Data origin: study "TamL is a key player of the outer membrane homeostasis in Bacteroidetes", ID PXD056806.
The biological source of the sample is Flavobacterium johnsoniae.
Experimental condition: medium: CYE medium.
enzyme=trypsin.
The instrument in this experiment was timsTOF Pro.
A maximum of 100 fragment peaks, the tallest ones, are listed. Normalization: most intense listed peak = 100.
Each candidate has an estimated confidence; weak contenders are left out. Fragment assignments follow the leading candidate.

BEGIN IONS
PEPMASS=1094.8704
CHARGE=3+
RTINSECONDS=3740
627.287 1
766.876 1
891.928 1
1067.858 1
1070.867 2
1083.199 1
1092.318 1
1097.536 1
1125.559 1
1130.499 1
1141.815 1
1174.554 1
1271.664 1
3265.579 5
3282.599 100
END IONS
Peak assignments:
1174.554: y12
1271.664: y25 2+
891.928: b16 2+
1125.559: b21-NH3 2+
3282.599: precursor
Top candidate: AYLYDN[Deamidated]KKPEAAAQFALVNGTPGGTSSYGYK
Conf.: 0.25
Next best: AYLYDNKKPEAAAQFALVN[Deamidated]GTPGGTSSYGYK - 0.15; AYLYDNKKPEAAAQ[Deamidated]FALVNGTPGGTSSYGYK - 0.10
Same sequence; the site is what is uncertain.